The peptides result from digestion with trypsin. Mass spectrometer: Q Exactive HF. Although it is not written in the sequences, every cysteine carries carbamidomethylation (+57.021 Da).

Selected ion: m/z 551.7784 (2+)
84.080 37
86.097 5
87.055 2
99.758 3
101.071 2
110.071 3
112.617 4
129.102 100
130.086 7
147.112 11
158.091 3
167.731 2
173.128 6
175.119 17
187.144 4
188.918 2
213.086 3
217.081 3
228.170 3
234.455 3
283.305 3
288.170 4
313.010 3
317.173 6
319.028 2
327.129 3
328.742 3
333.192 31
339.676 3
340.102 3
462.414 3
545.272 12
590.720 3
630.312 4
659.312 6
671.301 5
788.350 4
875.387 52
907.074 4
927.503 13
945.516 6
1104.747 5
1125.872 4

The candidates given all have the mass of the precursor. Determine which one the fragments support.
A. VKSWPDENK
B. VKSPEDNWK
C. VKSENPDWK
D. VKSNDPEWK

C.

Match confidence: very high, 99%
Peak assignments: {"129.102": "y(1)-H2O", "875.387": "y(7)", "84.080": "K-NH3 immonium", "333.192": "y(2)", "545.272": "y(4)", "147.112": "y(1)", "130.086": "y(1)-NH3", "659.312": "y(5)", "788.350": "y(6)", "228.170": "b(2)", "327.129": "internal-NPD", "87.055": "N immonium"}